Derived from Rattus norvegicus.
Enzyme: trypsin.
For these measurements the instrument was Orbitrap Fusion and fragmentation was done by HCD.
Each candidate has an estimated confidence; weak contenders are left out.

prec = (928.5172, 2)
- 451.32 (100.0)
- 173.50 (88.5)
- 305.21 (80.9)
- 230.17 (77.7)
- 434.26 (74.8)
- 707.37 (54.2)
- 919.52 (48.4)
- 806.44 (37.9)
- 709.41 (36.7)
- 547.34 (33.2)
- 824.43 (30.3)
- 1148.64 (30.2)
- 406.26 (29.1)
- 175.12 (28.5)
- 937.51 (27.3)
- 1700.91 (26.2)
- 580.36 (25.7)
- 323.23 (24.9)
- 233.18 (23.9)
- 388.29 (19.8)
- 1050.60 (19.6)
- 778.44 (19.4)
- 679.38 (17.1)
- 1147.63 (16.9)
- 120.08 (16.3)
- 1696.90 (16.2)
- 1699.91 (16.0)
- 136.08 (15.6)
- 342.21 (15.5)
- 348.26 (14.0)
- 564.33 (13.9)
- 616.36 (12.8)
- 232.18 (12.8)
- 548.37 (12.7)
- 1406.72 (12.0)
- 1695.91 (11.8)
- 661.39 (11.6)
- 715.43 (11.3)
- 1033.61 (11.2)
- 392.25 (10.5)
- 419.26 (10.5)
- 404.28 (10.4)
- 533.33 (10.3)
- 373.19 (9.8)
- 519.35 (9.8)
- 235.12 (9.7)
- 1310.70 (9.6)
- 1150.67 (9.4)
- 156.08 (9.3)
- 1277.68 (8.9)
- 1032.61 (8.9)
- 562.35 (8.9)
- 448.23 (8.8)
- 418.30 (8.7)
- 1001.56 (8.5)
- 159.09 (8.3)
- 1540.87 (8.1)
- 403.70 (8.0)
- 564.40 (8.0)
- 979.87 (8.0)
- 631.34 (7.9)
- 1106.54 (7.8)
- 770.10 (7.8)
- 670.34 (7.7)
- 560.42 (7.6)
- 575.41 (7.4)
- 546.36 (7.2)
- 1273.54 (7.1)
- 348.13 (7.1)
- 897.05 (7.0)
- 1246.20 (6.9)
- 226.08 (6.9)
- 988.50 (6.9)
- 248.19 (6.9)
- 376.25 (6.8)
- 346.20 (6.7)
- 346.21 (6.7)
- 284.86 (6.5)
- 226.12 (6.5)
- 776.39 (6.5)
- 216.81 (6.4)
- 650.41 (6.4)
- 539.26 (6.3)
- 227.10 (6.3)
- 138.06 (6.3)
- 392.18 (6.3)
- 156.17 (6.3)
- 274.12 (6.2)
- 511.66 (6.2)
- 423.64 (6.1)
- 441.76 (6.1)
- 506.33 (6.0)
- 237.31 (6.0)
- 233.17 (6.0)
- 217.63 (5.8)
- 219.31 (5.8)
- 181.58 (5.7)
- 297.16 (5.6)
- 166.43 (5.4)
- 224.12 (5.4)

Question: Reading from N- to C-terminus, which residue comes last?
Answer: The residue is lysine (K).

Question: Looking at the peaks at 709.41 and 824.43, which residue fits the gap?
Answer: Here the gap is 115.02, a match for aspartate (D) with its residue mass of 115.03.

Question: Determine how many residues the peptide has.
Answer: 10 residues in total.

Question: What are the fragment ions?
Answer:
ion	m/z
y1 +K[TMTpro]	451.32
y2 +E	580.36
y3 +E	709.41
y4 +D	824.43
y5 +L	937.51
y6 +L	1050.60
b1 +[TMTpro]-E	434.26
b2 +L	547.34
b3 +C[Carbamidomethyl]	707.37
b4 +V	806.44
b5 +L	919.52
b6 +L	1032.61
b7 +D	1147.63
y2-H2O	562.35
a1	406.26
a2	519.35
a3	679.38
a4	778.44
int(LC[Carbamidomethyl]V)	373.19
tag ion	305.21
b6 isotope	1033.61

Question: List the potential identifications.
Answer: [TMTpro]-ELC[Carbamidomethyl]VLLDEEK[TMTpro]
Assignment confidence: 0.99
Also possible: none close

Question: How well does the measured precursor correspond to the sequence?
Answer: Referenced to the computed m/z of 928.5202, the error is -3.2 ppm.

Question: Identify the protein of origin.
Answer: Coiled-coil domain containing 85A (Ccdc85a, A0ABK0LS67), residues 162 to 171.

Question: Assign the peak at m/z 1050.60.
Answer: The identity of the m/z 1050.60 peak is y6: the last 6 residues (LLDEEK), charge 1+.